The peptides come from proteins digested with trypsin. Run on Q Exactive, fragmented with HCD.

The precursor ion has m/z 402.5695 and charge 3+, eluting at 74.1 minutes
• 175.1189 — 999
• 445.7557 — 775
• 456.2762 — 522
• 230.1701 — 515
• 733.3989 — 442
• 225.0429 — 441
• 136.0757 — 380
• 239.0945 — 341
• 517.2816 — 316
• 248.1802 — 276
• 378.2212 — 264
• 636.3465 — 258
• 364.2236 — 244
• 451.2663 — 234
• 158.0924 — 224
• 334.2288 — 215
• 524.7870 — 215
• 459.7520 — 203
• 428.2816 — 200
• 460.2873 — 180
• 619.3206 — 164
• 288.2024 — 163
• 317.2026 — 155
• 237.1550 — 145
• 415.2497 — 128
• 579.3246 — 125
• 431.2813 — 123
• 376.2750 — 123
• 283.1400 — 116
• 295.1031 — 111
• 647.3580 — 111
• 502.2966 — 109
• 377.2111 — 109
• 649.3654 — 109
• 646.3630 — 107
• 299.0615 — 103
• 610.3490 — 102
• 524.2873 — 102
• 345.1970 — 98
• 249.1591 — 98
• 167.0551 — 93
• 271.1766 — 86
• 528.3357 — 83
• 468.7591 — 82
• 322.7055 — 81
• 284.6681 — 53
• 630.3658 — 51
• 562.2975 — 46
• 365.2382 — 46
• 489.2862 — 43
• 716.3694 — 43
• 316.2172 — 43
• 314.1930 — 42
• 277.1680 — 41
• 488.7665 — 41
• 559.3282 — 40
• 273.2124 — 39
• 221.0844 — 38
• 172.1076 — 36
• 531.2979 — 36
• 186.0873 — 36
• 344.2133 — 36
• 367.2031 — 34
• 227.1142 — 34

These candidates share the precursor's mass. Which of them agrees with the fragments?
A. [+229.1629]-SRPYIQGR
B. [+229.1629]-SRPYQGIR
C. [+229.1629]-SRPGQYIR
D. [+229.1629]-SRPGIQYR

Choose C, [+229.1629]-SRPGQYIR.

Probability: 99%
Matched peaks: 175.1189: y1; 288.2024: y2; 451.2663: y3; 579.3246: y4; 636.3465: y5; 733.3989: y6; 367.2031: y6^2; 317.2026: b1; 237.1550: b2^2; 314.1930: b4^2; 378.2212: b5^2; 459.7520: b6^2; 158.0924: y1-NH3; 271.1766: y2-NH3; 562.2975: y4-NH3; 619.3206: y5-NH3; 716.3694: y6-NH3; 456.2762: b2-NH3; 277.1680: b3-NH3^2; 610.3490: b4-NH3; 186.0873: int. GQ; 283.1400: int. PGQ; 136.0757: immonium Y; 230.1701: cleaved tag